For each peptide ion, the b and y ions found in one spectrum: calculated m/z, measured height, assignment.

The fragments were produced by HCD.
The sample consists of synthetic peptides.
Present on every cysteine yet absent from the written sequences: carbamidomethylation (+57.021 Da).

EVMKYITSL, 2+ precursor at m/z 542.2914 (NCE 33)
• 132.102 — 70 (y1)
• 219.134 — 100 (y2)
• 229.118 — 19 (b2)
• 320.182 — 12 (y3)
• 596.329 — 3 (y5)
• 651.317 — 15 (b5)
• 724.424 — 15 (y6)
• 764.401 — 9 (b6)
• 855.464 — 24 (y7)
• 865.449 — 5 (b7)
• 952.481 — 4 (b8)

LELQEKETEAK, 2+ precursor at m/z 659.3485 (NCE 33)
• 147.113 — 31 (y1)
• 218.150 — 54 (y2)
• 243.134 — 100 (b2)
• 347.193 — 4 (y3)
• 356.218 — 12 (b3)
• 448.240 — 16 (y4)
• 481.743 — 9 (y8 2+)
• 484.277 — 5 (b4)
• 486.256 — 1 (b8 2+)
• 538.285 — 89 (y9 2+)
• 577.283 — 19 (y5)
• 602.806 — 30 (y10 2+)
• 613.319 — 6 (b5)
• 705.378 — 26 (y6)
• 741.414 — 2 (b6)
• 834.420 — 42 (y7)
• 870.457 — 6 (b7)
• 962.479 — 29 (y8)
• 971.504 — 3 (b8)
• 1075.563 — 35 (y9)
• 1100.547 — 11 (b9)
• 1171.584 — 4 (b10)
• 1204.606 — 5 (y10)

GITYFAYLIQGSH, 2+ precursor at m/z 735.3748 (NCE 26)
• 156.077 — 9 (y1)
• 171.113 — 19 (b2)
• 243.109 — 5 (y2)
• 272.160 — 35 (b3)
• 300.130 — 35 (y3)
• 428.189 — 26 (y4)
• 435.224 — 8 (b4)
• 518.267 — 5 (y9 2+)
• 541.273 — 57 (y5)
• 582.292 — 5 (b5)
• 653.329 — 7 (b6)
• 654.357 — 41 (y6)
• 816.393 — 8 (b7)
• 817.420 — 76 (y7)
• 888.457 — 99 (y8)
• 929.477 — 7 (b8)
• 1035.526 — 100 (y9)
• 1042.561 — 4 (b9)
• 1198.589 — 25 (y10)
• 1299.637 — 22 (y11)

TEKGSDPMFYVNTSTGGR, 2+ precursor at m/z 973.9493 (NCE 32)
• 175.119 — 7 (y1)
• 231.098 — 6 (b2)
• 289.162 — 3 (y3)
• 359.193 — 2 (b3)
• 416.214 — 4 (b4)
• 477.242 — 4 (y5)
• 578.289 — 8 (y6)
• 618.273 — 30 (b6)
• 692.332 — 12 (y7)
• 791.401 — 12 (y8)
• 846.366 — 3 (b8)
• 858.904 — 20 (y16 2+)
• 954.464 — 17 (y9)
• 1101.532 — 16 (y10)
• 1156.498 — 3 (b10)
• 1232.573 — 6 (y11)
• 1329.626 — 100 (y12)
• 1444.653 — 9 (y13)
• 1531.685 — 5 (y14)
• 1588.706 — 21 (y15)

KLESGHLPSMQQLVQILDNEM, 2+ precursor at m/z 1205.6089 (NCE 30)
• 242.186 — 2 (b2)
• 279.101 — 3 (y2)
• 371.229 — 7 (b3)
• 393.144 — 8 (y3)
• 508.171 — 5 (y4)
• 621.255 — 20 (y5)
• 652.341 — 18 (b6)
• 668.838 — 12 (b12 2+)
• 725.380 — 30 (b13 2+)
• 734.339 — 19 (y6)
• 765.425 — 100 (b7)
• 774.914 — 40 (b14 2+)
• 838.943 — 84 (b15 2+)
• 862.398 — 21 (y7)
• 895.485 — 80 (b16 2+)
• 949.510 — 4 (b9)
• 952.027 — 49 (b17 2+)
• 961.466 — 5 (y8)
• 1009.541 — 37 (b18 2+)
• 1066.562 — 21 (b19 2+)
• 1074.550 — 6 (y9)
• 1080.551 — 10 (b10)
• 1131.083 — 50 (b20 2+)
• 1208.609 — 10 (b11)
• 1336.668 — 6 (b12)
• 1449.752 — 11 (b13)
• 1548.820 — 9 (b14)

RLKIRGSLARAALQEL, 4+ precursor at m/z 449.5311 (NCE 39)
• 132.102 — 100 (y1)
• 270.192 — 3 (b2)
• 334.240 — 13 (b5 2+)
• 362.751 — 4 (b6 2+)
• 384.588 — 38 (b10 3+)
• 398.287 — 5 (b3)
• 406.267 — 1 (b7 2+)
• 408.267 — 19 (b11 3+)
• 431.946 — 89 (b12 3+)
• 462.809 — 5 (b8 2+)
• 469.640 — 76 (b13 3+)
• 498.327 — 12 (b9 2+)
• 511.371 — 2 (b4)
• 512.327 — 70 (b14 3+)
• 547.005 — 6 (y15 3+)
• 555.341 — 25 (b15 3+)
• 611.896 — 10 (b11 2+)
• 647.415 — 13 (b12 2+)
• 703.957 — 14 (b13 2+)
• 767.986 — 3 (b14 2+)

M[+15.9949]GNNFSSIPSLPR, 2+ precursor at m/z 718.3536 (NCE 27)
• 175.119 — 1 (y1)
• 205.064 — 6 (b2)
• 272.172 — 17 (y2)
• 319.107 — 5 (b3)
• 385.256 — 2 (y3)
• 433.150 — 6 (b4)
• 472.288 — 4 (y4)
• 569.341 — 100 (y5)
• 580.218 — 13 (b5)
• 667.250 — 3 (b6)
• 682.425 — 10 (y6)
• 754.282 — 2 (b7)
• 769.457 — 17 (y7)
• 856.489 — 40 (y8)
• 867.367 — 5 (b8)
• 1003.557 — 17 (y9)
• 1117.600 — 11 (y10)
• 1164.535 — 1 (b11)
• 1231.643 — 3 (y11)
• 1288.664 — 2 (y12)

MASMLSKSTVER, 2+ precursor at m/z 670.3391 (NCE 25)
• 175.119 — 54 (y1)
• 290.117 — 22 (b3)
• 421.157 — 24 (b4)
• 534.241 — 22 (b5)
• 569.300 — 100 (y10 2+)
• 591.310 — 43 (y5)
• 604.819 — 53 (y11 2+)
• 719.405 — 29 (y6)
• 806.437 — 95 (y7)
• 919.521 — 68 (y8)
• 1137.593 — 15 (y10)
• 1165.559 — 22 (b11)

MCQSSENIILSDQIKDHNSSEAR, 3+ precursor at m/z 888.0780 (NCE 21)
• 246.156 — 11 (y2)
• 292.078 — 70 (b2)
• 400.686 — 2 (y7 2+)
• 420.137 — 23 (b3)
• 507.169 — 12 (b4)
• 522.247 — 4 (y9 2+)
• 594.201 — 3 (b5)
• 642.818 — 4 (y11 2+)
• 663.306 — 3 (y6)
• 700.332 — 5 (y12 2+)
• 723.244 — 3 (b6)
• 743.848 — 19 (y13 2+)
• 800.390 — 27 (y14 2+)
• 837.287 — 3 (b7)
• 856.932 — 30 (y15 2+)
• 913.474 — 11 (y16 2+)
• 915.391 — 5 (y8)
• 950.371 — 7 (b8)
• 970.495 — 23 (y17 2+)
• 1000.464 — 3 (b17 2+)
• 1035.016 — 26 (y18 2+)
• 1063.455 — 5 (b9)
• 1078.533 — 39 (y19 2+)
• 1122.049 — 87 (y20 2+)
• 1186.078 — 100 (y21 2+)
• 1209.039 — 7 (b21 2+)
• 1266.093 — 12 (y22 2+)

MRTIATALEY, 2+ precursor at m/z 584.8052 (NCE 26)
• 182.081 — 47 (y1)
• 288.149 — 1 (b2)
• 311.124 — 14 (y2)
• 337.686 — 1 (b6 2+)
• 373.205 — 17 (b7 2+)
• 424.208 — 4 (y3)
• 429.747 — 14 (b8 2+)
• 494.268 — 8 (b9 2+)
• 495.245 — 1 (y4)
• 502.281 — 5 (b4)
• 573.318 — 10 (b5)
• 596.293 — 1 (y5)
• 674.365 — 15 (b6)
• 745.403 — 79 (b7)
• 858.487 — 100 (b8)
• 987.529 — 76 (b9)

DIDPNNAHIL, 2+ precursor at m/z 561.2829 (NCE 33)
• 132.102 — 11 (y1)
• 229.118 — 100 (b2)
• 245.186 — 13 (y2)
• 341.188 — 1 (y6 2+)
• 344.145 — 32 (b3)
• 382.245 — 40 (y3)
• 389.714 — 76 (y7 2+)
• 447.227 — 17 (y8 2+)
• 453.282 — 12 (y4)
• 567.325 — 13 (y5)
• 681.368 — 17 (y6)
• 778.421 — 88 (y7)
• 893.448 — 36 (y8)

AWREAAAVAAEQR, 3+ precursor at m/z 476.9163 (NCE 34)
• 175.119 — 10 (y1)
• 216.614 — 1 (y3 2+)
• 252.132 — 2 (y4 2+)
• 287.651 — 2 (y5 2+)
• 303.178 — 31 (y2)
• 307.656 — 1 (b5 2+)
• 337.185 — 1 (y6 2+)
• 343.174 — 4 (b6 2+)
• 378.693 — 3 (b7 2+)
• 414.225 — 8 (b3)
• 428.227 — 2 (b8 2+)
• 432.220 — 24 (y3)
• 499.264 — 2 (b10 2+)
• 503.257 — 58 (y4)
• 543.267 — 4 (b4)
• 574.294 — 100 (y5)
• 586.313 — 5 (y11 2+)
• 614.305 — 10 (b5)
• 673.363 — 16 (y6)
• 679.352 — 1 (y12 2+)
• 685.342 — 31 (b6)
• 744.400 — 5 (y7)
• 756.379 — 83 (b7)
• 815.437 — 1 (y8)
• 855.447 — 15 (b8)
• 926.484 — 2 (b9)
• 997.521 — 1 (b10)